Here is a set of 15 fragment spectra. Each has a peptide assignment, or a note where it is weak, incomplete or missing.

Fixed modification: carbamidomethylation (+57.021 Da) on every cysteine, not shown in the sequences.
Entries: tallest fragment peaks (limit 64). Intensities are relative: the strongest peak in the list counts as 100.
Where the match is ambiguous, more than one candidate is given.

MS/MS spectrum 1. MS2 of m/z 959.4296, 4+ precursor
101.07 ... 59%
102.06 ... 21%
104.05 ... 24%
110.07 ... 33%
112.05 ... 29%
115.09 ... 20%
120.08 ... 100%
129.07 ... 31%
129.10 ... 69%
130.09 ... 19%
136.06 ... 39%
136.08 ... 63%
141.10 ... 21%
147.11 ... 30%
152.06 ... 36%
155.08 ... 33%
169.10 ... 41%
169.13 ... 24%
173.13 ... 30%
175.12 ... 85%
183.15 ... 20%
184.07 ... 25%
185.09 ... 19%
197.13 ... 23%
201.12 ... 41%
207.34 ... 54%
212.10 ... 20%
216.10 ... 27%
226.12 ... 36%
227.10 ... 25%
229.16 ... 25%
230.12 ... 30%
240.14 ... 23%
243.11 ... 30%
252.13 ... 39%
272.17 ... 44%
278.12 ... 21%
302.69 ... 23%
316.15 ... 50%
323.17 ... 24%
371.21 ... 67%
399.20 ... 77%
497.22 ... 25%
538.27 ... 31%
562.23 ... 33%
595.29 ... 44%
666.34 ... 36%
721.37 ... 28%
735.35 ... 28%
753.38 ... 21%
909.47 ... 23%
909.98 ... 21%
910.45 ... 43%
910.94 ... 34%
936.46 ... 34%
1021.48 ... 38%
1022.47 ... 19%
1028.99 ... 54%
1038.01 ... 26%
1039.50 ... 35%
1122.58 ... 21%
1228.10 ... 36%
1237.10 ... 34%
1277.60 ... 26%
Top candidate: not identified

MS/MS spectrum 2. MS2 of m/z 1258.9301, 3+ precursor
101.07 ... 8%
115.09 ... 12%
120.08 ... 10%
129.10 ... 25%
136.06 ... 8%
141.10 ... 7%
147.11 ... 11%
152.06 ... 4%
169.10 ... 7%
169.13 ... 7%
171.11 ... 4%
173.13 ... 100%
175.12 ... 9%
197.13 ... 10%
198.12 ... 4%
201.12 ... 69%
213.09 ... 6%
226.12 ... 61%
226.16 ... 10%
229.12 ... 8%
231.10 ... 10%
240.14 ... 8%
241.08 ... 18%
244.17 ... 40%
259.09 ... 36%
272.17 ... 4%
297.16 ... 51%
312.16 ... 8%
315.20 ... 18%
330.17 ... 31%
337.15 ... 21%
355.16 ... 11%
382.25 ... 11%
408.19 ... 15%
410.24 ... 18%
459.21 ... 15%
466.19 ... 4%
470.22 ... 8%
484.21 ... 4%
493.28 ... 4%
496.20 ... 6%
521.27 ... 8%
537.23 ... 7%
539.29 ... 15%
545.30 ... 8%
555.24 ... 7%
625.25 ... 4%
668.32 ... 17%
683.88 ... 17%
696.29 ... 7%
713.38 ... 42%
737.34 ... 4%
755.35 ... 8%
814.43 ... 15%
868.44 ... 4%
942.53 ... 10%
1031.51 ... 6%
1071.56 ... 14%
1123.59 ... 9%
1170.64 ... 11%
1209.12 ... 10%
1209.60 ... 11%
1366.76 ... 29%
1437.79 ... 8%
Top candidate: unassigned

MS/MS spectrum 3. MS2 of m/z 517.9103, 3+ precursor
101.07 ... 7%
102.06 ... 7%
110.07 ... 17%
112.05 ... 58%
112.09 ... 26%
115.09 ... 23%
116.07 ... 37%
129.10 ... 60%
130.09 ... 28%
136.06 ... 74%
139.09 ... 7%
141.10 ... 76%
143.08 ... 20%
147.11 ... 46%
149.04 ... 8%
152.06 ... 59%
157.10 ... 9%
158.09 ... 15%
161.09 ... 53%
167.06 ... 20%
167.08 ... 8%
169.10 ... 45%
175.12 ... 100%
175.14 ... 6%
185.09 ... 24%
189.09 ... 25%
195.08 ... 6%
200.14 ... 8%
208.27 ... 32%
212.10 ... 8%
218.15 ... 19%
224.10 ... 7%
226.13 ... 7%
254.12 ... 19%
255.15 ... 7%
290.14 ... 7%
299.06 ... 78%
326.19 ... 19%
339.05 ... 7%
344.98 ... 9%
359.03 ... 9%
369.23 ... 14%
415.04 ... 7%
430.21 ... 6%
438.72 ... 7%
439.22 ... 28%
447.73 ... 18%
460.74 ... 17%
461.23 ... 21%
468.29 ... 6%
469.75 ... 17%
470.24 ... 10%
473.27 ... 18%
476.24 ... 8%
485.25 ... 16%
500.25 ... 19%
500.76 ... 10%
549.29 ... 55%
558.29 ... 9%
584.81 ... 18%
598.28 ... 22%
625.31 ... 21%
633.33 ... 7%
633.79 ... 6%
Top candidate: TSPAPSSGRAS(+79.97)PSAAK
Estimated confidence: possible
Could also be: TSPAPS(+79.97)SGRASPSAAK - unlikely; TSPAPSS(+79.97)GRASPSAAK - unlikely
Positional isomers that this scan does not fully resolve.
Fragment matches (best match): 112.09 [Imm-R-NH3] | 129.10 [y1-H2O+] | 130.09 [y1-NH3+] | 147.11 [y1+] | 161.09 [a2+] | 189.09 [b2+] | 200.14 [y2-H2O+] | 218.15 [y2+] | 473.27 [y5+] | 485.25 [parent-H3PO4+++] | 500.76 [y11-H3PO4++] | 549.29 [y12-H3PO4++] | 584.81 [y13-H3PO4++] | 598.28 [y12++] | 633.33 [y14-H3PO4++] | 633.79 [y13++]

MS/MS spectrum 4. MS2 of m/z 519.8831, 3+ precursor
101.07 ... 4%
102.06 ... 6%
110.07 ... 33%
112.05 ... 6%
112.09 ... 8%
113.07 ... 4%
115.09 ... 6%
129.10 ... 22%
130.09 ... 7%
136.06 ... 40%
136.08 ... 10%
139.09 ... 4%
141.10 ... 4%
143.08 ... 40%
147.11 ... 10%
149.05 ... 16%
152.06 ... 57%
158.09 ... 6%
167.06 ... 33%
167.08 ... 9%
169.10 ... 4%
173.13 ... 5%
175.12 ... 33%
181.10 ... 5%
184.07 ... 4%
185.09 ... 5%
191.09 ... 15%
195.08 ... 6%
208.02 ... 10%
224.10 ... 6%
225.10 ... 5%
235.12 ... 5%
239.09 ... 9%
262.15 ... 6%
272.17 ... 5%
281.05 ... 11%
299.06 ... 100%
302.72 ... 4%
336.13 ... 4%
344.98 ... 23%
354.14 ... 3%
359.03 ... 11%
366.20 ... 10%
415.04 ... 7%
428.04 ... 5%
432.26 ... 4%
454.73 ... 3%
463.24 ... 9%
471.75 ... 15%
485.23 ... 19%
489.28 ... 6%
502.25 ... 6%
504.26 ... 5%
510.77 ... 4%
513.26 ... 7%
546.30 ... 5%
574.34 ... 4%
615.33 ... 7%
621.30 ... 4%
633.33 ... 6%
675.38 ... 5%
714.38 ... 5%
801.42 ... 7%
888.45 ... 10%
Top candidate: SMSEHSS(+79.97)VSGGGLSR
Estimated confidence: likely
Could also be: SMSEHSSVS(+79.97)GGGLSR - unlikely; SMSEHS(+79.97)SVSGGGLSR - unlikely
Positional isomers that this scan does not fully resolve.
Fragment matches (best match): 102.06 [Imm-E] | 110.07 [Imm-H] | 112.09 [Imm-R-NH3] | 158.09 [y1-NH3+] | 175.12 [y1+] | 191.09 [a2+] | 262.15 [y2+] | 336.13 [int SEH-H2O] | 354.14 [int SEH] | 432.26 [y4+] | 489.28 [y5+] | 513.26 [y11-H3PO4++] | 546.30 [y6+] | 615.33 [y7-H2O+] | 621.30 [y13-H3PO4++] | 633.33 [y7+] | 714.38 [y8-H2O+] | 801.42 [y9-H3PO4+] | 888.45 [y10-H3PO4+]

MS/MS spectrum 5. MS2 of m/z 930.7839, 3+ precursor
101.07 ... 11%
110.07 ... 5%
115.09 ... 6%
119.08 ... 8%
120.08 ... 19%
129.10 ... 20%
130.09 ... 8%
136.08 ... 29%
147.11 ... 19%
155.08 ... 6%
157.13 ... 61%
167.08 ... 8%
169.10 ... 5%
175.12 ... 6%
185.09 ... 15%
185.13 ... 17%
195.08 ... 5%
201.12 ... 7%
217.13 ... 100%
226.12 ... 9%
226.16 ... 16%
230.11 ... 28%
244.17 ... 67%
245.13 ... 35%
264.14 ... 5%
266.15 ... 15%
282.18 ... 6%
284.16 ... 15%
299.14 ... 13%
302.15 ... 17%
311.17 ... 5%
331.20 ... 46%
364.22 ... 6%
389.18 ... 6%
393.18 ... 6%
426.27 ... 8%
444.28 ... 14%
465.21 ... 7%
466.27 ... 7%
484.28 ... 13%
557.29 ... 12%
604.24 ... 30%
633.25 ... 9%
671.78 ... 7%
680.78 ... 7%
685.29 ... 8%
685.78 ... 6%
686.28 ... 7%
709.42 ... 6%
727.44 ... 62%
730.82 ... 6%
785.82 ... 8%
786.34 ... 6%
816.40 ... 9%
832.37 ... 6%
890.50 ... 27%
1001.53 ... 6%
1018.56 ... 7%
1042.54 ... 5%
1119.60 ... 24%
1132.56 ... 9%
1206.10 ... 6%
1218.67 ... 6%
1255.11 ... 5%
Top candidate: ALPFGSEDARS(+79.97)PTYVTQYPSVLSPK
Estimated confidence: likely
Could also be: ALPFGS(+79.97)EDARSPTYVTQYPSVLSPK - unlikely; ALPFGSEDARSPT(+79.97)YVTQYPSVLSPK - unlikely
Positional isomers that this scan does not fully resolve.
Fragment matches (best match): 101.07 [Imm-Q] | 120.08 [Imm-F] | 129.10 [y1-H2O+] | 130.09 [y1-NH3+] | 136.08 [Imm-Y] | 147.11 [y1+] | 157.13 [a2+] | 167.08 [int PS-H2O] | 185.09 [int PS] | 185.13 [b2+] | 201.12 [int VT] | 217.13 [int PF-CO] | 226.16 [y2-H2O+] | 230.11 [int TQ] | 244.17 [y2+] | 245.13 [int PF] | 266.15 [int PSV-H2O] | 282.18 [b3+] | 284.16 [int PSV] | 302.15 [int PFG] | 331.20 [y3+] | 364.22 [y7++] | 389.18 [int QYP] | 393.18 [int TQY] | 426.27 [y4-H2O+] | 444.28 [y4+] | 484.28 [int PSVLS] | 633.25 [int PFGSED] | 709.42 [y7-H2O+] | 727.44 [y7+] | 890.50 [y8+] | 1001.53 [y9-NH3+] | 1018.56 [y9+] | 1119.60 [y10+] | 1132.56 [y21-H3PO4++] | 1206.10 [y22-H3PO4++] | 1218.67 [y11+]

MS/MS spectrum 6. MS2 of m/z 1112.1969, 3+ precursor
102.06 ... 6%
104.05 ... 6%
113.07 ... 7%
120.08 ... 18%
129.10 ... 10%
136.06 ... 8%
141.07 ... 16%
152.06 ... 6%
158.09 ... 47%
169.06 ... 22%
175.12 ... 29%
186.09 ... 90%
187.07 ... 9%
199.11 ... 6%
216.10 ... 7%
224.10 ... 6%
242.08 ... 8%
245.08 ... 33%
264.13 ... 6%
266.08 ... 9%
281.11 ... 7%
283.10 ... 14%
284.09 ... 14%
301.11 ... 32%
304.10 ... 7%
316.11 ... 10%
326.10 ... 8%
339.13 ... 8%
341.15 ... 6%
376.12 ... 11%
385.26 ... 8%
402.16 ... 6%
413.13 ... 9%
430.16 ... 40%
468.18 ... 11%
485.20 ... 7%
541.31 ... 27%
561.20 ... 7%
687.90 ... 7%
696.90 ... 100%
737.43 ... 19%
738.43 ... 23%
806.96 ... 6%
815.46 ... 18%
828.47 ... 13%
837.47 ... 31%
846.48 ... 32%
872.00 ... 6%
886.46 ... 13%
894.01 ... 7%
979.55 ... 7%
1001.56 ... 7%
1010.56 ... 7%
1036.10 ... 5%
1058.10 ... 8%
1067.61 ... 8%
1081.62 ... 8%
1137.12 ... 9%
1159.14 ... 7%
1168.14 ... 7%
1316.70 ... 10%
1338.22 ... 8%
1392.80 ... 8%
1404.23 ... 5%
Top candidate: unidentified

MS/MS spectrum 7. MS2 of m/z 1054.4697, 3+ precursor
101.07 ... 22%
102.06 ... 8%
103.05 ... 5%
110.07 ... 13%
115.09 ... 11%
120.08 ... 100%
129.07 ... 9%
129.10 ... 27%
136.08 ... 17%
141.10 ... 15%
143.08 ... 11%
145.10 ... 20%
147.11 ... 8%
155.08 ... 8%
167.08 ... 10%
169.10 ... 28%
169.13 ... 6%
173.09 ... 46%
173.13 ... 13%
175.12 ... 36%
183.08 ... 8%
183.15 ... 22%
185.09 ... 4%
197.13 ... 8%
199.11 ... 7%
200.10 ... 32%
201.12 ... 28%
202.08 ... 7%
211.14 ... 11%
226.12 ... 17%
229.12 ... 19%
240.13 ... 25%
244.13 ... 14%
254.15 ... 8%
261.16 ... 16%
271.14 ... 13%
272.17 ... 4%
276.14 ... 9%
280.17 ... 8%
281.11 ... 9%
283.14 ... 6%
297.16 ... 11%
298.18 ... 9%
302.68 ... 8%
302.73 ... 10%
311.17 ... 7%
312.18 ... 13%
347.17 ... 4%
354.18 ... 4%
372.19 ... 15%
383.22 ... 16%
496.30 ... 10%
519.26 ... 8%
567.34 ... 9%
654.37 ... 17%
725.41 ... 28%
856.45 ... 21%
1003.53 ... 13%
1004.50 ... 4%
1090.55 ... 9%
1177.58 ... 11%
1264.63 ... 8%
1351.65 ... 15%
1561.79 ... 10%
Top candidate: unidentified

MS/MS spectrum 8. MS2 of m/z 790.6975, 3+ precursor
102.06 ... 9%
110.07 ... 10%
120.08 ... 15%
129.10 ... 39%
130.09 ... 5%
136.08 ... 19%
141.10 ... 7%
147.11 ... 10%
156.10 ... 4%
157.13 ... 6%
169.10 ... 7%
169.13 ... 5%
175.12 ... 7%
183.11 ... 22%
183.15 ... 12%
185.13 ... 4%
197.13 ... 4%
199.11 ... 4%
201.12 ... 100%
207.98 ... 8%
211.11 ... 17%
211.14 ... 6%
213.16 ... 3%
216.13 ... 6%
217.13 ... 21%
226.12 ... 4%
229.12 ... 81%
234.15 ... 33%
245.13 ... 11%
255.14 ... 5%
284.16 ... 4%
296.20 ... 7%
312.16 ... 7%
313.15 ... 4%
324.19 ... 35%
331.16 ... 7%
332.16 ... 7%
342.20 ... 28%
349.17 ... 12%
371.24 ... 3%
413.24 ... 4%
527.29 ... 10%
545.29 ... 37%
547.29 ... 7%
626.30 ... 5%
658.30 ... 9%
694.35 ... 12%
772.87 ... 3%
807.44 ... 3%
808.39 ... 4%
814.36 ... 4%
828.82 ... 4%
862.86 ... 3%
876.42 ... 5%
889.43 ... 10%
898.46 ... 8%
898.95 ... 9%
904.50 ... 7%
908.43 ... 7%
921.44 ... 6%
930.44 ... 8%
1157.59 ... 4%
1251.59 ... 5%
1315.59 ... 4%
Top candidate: EVLAPFSM(+15.99)SHTNGRTT(+79.97)PVDSK
Estimated confidence: possible
Could also be: EVLAPFSM(+15.99)SHTNGRT(+79.97)TPVDSK - unlikely; EVLAPFSM(+15.99)SHT(+79.97)NGRTTPVDSK - unlikely
Positional isomers that this scan does not fully resolve.
Fragment matches (best match): 102.06 [a1+] | 110.07 [Imm-H] | 120.08 [Imm-F] | 129.10 [y1-H2O+] | 130.09 [y1-NH3+] | 141.10 [int AP-CO] | 147.11 [y1+] | 157.13 [int LA-CO] | 169.10 [int AP] | 169.13 [int PV-CO] | 185.13 [int LA] | 197.13 [int PV] | 201.12 [a2+] | 211.11 [b2-H2O+] | 213.16 [int VL] | 216.13 [y2-H2O+] | 217.13 [int PF-CO] | 229.12 [b2+] | 234.15 [y2+] | 245.13 [int PF] | 312.16 [int PVD] | 324.19 [b3-H2O+] | 331.16 [y3-H2O+] | 332.16 [int PFS] | 342.20 [b3+] | 349.17 [y3+] | 413.24 [b4+] | 527.29 [y5-H2O+] | 545.29 [y5+] | 808.39 [y15-H3PO4++] | 930.44 [y17-H3PO4++] | 1157.59 [y11-H3PO4+]

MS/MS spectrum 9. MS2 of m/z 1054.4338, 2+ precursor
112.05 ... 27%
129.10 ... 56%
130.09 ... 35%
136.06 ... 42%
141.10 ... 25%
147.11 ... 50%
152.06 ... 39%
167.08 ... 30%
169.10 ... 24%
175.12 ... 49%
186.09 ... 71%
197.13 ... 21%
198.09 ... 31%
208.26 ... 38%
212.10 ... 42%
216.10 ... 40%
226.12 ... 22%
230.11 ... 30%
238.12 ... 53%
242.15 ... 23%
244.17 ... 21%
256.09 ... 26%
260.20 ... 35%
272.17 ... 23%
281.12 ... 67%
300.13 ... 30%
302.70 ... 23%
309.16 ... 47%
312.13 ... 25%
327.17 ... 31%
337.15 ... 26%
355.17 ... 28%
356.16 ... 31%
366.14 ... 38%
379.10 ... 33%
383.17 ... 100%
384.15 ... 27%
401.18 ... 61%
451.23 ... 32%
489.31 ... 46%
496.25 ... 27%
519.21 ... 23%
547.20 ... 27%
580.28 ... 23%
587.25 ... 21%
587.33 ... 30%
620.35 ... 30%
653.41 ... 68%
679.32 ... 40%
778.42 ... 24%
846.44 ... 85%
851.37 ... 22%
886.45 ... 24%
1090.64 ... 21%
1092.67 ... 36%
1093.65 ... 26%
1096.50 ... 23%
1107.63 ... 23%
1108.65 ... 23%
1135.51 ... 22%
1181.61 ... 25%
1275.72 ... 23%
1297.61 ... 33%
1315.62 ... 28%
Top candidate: ANNTIT(+79.97)PSS(+79.97)SEPEMTQIK
Estimated confidence: unlikely
Could also be: ANNTIT(+79.97)PSSS(+79.97)EPEMTQIK - unlikely; ANNTIT(+79.97)PS(+79.97)SSEPEMTQIK - unlikely
Positional isomers that this scan does not fully resolve.
Fragment matches (best match): 129.10 [y1-H2O+] | 130.09 [y1-NH3+] | 147.11 [y1+] | 186.09 [b2+] | 260.20 [y2+] | 300.13 [b3+] | 383.17 [b4-H2O+] | 384.15 [b4-NH3+] | 401.18 [b4+] | 489.31 [y4+] | 496.25 [b5-H2O+] | 587.25 [int PEMTQ] | 620.35 [y5+] | 846.44 [y7+] | 1315.62 [y12-H3PO4+]

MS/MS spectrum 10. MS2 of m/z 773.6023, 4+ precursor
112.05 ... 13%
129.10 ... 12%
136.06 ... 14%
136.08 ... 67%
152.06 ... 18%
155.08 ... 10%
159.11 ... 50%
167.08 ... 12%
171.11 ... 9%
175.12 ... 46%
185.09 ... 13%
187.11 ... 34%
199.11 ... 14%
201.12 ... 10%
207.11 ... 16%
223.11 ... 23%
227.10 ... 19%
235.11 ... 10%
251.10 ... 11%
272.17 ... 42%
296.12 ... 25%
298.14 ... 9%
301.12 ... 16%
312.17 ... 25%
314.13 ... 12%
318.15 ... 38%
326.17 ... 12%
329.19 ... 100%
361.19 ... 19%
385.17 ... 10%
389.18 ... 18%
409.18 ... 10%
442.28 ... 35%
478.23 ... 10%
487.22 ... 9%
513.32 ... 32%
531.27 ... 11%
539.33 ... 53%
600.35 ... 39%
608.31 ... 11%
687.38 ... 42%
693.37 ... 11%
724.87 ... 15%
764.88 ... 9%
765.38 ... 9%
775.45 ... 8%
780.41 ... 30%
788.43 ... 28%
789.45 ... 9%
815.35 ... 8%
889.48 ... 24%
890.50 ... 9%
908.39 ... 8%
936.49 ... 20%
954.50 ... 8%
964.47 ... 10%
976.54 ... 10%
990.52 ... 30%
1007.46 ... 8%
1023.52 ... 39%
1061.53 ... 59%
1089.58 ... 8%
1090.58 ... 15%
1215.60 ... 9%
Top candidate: no confident match

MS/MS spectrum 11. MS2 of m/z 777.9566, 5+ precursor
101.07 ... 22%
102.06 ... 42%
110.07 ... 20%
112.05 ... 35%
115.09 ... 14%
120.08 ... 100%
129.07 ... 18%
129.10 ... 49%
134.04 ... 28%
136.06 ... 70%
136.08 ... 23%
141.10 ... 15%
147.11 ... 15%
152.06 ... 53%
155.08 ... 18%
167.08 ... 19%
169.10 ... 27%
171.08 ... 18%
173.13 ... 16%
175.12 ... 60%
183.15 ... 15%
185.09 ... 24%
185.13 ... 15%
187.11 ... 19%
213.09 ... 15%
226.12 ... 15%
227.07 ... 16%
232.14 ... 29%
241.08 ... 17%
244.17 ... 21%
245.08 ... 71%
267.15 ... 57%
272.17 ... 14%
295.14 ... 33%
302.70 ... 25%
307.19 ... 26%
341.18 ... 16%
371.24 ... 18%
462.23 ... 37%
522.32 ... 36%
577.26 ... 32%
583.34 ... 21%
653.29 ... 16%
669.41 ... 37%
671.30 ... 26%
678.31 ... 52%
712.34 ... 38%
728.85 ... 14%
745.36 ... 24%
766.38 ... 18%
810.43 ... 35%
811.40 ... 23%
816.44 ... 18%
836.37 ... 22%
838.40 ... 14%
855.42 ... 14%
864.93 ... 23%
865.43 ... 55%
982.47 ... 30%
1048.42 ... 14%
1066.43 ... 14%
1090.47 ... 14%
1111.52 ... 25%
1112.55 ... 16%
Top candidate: unidentified

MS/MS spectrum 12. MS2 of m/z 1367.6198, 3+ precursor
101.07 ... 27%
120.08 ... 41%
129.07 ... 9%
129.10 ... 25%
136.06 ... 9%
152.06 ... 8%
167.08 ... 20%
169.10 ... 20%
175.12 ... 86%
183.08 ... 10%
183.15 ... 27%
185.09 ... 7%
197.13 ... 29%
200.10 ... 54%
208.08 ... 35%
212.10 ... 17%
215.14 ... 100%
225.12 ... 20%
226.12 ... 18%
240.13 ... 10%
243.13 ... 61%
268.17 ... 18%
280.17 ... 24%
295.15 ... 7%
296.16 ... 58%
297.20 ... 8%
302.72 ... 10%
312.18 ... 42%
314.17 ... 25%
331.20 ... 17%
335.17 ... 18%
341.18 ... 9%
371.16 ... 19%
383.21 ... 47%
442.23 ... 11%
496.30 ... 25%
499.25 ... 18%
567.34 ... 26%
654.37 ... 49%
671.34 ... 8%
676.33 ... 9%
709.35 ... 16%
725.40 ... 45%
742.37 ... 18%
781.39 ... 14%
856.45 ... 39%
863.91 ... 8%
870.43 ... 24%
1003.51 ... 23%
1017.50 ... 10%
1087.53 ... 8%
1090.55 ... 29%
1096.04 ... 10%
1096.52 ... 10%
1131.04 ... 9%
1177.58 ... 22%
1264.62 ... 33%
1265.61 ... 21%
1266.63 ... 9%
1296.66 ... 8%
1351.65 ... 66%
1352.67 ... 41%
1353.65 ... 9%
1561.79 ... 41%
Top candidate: unknown

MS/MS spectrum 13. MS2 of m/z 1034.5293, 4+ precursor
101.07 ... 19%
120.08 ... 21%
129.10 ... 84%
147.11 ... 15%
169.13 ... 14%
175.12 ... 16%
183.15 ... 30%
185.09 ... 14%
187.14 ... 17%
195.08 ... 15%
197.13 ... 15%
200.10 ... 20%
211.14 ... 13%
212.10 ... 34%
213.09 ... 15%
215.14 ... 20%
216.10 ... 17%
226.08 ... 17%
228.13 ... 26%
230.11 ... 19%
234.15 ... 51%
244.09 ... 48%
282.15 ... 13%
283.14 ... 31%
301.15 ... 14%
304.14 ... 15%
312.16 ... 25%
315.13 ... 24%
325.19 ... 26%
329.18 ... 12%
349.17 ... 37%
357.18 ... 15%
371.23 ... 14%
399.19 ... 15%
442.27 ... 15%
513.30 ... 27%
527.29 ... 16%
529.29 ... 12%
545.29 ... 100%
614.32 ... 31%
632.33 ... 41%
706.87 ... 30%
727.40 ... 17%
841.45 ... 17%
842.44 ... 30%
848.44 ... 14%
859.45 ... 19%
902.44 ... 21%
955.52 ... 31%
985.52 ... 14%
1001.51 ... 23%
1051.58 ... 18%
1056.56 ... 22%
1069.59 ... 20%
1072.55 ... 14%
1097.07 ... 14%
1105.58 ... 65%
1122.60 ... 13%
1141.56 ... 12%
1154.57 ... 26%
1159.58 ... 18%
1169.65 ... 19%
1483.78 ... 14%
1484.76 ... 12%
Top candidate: no peptide assigned

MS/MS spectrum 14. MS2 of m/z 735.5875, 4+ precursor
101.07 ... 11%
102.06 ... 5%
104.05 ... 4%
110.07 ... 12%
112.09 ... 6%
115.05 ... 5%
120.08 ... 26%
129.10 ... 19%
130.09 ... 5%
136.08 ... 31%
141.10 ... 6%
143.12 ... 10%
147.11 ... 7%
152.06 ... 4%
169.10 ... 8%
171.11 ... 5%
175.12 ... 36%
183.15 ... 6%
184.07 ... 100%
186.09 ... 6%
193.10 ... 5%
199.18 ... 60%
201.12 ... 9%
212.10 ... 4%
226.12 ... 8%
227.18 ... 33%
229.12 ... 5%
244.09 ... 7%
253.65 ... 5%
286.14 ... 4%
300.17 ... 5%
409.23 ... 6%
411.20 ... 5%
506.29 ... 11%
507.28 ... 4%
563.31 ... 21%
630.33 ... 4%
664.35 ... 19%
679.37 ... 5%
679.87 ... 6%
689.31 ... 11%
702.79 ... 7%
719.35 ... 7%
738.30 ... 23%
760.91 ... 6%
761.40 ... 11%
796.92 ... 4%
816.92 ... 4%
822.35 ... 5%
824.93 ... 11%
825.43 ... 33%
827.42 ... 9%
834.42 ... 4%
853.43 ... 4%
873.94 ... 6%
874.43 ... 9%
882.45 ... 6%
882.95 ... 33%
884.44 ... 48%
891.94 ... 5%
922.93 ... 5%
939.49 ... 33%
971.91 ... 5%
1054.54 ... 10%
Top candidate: RRS(+79.97)RT(+79.97)PM(+15.99)TGQGAPAGGQGIGYTGPPHR
Estimated confidence: likely
Could also be: RRSRT(+79.97)PM(+15.99)T(+79.97)GQGAPAGGQGIGYTGPPHR - unlikely; RRS(+79.97)RTPM(+15.99)T(+79.97)GQGAPAGGQGIGYTGPPHR - unlikely
Positional isomers that this scan does not fully resolve.
Fragment matches (best match): 101.07 [Imm-Q] | 104.05 [Imm-M] | 110.07 [Imm-H] | 112.09 [Imm-R-NH3] | 136.08 [Imm-Y] | 175.12 [y1+] | 186.09 [int AGG] | 226.12 [int GAP] | 253.65 [y4++] | 409.23 [y3+] | 411.20 [int PAGGQ] | 506.29 [y4+] | 507.28 [y4+ M+1] | 563.31 [y5+] | 664.35 [y6+] | 689.31 [b12-H3PO4++] | 702.79 [b11++] | 719.35 [b5-H3PO4+] | 738.30 [b12++] | 822.35 [b14++] | 827.42 [y7+] | 884.44 [y8+] | 922.93 [b18-H3PO4++] | 971.91 [b18++] | 1054.54 [y10+]

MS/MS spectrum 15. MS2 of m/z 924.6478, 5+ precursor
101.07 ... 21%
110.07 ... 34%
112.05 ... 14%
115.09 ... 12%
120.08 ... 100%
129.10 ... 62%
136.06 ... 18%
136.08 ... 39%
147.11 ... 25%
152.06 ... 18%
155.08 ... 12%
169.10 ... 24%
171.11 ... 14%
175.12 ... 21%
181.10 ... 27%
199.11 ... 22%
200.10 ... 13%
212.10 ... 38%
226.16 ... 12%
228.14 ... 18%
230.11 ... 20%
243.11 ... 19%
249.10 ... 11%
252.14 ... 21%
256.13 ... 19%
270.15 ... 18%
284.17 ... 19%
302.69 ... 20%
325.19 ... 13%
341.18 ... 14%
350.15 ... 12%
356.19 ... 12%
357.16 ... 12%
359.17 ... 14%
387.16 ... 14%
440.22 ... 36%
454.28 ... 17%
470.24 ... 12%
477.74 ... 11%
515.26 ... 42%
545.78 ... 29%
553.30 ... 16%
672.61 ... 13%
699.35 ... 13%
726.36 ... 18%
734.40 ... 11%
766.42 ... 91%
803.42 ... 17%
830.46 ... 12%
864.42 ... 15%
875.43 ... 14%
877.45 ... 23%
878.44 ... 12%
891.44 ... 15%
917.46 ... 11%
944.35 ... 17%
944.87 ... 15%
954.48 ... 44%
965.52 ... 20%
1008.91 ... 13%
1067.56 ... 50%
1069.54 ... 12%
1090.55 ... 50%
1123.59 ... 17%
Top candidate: unidentified

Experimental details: The sample comes from Neurospora crassa. Spectra were acquired on Q Exactive.